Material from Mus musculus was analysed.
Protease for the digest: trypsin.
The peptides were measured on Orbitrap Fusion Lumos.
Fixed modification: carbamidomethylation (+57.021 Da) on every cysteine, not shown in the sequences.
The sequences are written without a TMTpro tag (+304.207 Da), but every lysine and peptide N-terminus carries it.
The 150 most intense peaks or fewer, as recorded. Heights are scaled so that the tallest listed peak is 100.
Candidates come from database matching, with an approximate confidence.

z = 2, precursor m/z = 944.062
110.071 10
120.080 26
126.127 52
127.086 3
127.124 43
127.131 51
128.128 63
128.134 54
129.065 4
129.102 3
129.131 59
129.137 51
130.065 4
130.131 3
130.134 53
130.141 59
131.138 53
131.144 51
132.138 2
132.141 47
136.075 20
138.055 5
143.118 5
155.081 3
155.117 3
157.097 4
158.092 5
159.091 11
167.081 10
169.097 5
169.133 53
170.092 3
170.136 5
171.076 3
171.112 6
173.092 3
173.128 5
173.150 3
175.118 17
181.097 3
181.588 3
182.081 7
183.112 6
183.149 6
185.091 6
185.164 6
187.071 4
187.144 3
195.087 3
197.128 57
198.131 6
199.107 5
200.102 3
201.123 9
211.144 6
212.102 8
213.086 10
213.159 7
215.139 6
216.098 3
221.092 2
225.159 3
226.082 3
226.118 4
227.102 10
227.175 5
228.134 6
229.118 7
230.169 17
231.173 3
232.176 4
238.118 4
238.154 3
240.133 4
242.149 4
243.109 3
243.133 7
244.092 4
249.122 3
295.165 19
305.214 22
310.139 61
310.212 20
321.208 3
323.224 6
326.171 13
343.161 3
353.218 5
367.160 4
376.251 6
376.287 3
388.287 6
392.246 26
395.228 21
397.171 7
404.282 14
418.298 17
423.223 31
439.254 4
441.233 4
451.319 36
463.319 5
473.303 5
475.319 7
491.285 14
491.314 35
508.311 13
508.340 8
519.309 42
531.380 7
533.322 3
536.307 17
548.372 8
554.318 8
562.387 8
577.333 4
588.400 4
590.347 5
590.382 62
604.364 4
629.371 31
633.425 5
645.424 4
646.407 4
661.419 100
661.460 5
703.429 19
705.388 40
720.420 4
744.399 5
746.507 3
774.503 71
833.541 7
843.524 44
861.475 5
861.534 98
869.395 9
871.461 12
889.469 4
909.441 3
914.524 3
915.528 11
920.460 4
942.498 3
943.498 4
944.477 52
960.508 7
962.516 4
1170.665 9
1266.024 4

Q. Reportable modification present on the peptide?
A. No modification to report.

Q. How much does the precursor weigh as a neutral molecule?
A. Computed: 1886.109 Da. Method: (m/z − 1.00728) × 2.

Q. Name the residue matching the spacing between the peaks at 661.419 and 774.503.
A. Gap 113.084: leucine or isoleucine (L/I), residue mass 113.084.

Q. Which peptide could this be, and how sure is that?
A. SVVALSPPDLLPVLY, probability 0.99

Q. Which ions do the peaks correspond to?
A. b4 at 661.419; b6 at 861.534; b5 at 774.503; tag reporter at 128.128; b3 at 590.382; int(PPD) at 310.139; tag reporter at 129.131; tag reporter at 130.141; tag reporter at 128.134; tag reporter at 131.138; tag reporter at 130.134; tag reporter at 126.127; tag reporter at 131.144; tag reporter at 127.131; tag reporter at 129.137; tag reporter at 132.141; b6-18 at 843.524; tag reporter at 127.124; b2 at 491.314; int(PPDL) at 423.223; b1 at 392.246; intact tag at 305.214; int(LSPP) at 395.228; int(LPV) at 310.212; imm. Y at 136.075; y2 at 295.165; int(PPDLL) at 536.307; y4 at 491.285; int(PDL) at 326.171; b9 at 1170.665; a3 at 562.387; y1 at 182.081; a6 at 833.541; int(SPPD) at 397.171; a2 at 463.319; b2-18 at 473.303; a4 at 633.425; int(PDLL) at 439.254; y5 at 604.364; a5 at 746.507; tag reporter at 130.131; tag reporter at 132.138

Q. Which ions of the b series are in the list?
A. b1, b2, b3, b4, b5, b6 and b9.

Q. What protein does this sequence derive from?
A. DNA ligase 1 (Lig1, P37913), residues 316 to 330.

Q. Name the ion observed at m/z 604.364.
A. For m/z 604.364, the assignment is y5: the last 5 residues (LPVLY), charge 1+.